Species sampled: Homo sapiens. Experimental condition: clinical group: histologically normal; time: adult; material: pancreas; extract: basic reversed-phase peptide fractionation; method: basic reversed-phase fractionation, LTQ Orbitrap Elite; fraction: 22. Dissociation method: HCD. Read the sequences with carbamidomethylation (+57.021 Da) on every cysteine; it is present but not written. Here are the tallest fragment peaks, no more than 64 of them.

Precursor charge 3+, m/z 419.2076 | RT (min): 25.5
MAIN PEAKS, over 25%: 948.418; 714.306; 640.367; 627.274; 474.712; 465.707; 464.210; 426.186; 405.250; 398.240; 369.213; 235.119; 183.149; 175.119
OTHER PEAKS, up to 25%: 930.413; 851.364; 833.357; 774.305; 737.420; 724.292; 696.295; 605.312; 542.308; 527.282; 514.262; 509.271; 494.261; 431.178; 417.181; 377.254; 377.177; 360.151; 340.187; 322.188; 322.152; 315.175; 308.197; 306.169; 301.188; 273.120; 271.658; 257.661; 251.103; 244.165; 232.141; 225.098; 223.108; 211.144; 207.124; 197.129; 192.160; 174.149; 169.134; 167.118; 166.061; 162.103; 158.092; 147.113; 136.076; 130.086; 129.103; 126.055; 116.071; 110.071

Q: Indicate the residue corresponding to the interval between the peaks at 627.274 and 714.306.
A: Difference 87.032, in line with serine (S) (residue mass 87.032).

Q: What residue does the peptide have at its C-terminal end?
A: That is arginine (R).

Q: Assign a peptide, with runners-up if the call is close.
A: PPIPHSYSSDR (prob. 99%)

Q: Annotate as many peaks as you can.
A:
* 110.071 = imm(H)
* 136.076 = imm(Y)
* 158.092 = y1-NH3
* 167.118 = a2
* 175.119 = y1
* 183.149 = int(PI-CO)
* 207.124 = int(PH-CO)
* 211.144 = int(PI)
* 223.108 = int(SY-CO)
* 225.098 = int(HS)
* 235.119 = int(PH)
* 251.103 = int(SY)
* 271.658 = b5²⁺
* 273.120 = y2-NH3
* 306.169 = b6-H2O²⁺
* 308.197 = b3
* 315.175 = b6²⁺
* 322.152 = int(PHS)
* 360.151 = y3-NH3
* 377.177 = y3
* 377.254 = a4
* 405.250 = b4
* 417.181 = y7-H2O²⁺
* 426.186 = y7²⁺
* 464.210 = y4
* 465.707 = y8-H2O²⁺
* 474.712 = y8²⁺
* 542.308 = b5
* 627.274 = y5
* 696.295 = y6-H2O
* 714.306 = y6
* 833.357 = y7-H2O
* 851.364 = y7
* 930.413 = y8-H2O
* 948.418 = y8